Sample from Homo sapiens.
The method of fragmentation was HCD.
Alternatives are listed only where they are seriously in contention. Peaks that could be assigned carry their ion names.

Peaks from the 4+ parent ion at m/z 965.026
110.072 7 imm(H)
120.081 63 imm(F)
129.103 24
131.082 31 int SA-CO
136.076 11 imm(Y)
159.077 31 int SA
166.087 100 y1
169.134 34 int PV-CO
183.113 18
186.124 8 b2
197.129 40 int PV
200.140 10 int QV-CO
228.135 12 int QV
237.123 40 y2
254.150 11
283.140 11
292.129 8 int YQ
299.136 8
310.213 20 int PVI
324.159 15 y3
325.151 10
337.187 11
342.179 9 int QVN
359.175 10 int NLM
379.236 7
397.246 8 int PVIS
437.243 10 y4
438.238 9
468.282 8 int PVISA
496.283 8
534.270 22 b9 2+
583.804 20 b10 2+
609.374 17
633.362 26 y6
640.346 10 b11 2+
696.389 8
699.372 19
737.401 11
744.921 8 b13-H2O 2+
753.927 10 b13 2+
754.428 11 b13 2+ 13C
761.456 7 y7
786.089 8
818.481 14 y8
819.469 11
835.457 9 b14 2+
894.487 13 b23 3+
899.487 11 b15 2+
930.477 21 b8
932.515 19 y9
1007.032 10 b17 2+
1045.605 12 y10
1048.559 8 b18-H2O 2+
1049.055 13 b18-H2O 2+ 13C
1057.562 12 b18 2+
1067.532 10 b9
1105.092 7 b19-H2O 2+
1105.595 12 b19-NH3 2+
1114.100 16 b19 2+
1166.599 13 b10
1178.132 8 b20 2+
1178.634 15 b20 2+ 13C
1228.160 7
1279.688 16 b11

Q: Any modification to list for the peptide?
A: None to report.

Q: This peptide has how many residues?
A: Peptide length = 34 residues.

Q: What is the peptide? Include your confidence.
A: KGIYSFSFHVIKVYQSQTIQVNLMLNGKPVISAF [99%]

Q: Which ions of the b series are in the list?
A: b2, b8, b9, b10, b11, b13, b14, b15, b17, b18, b19, b20 and b23.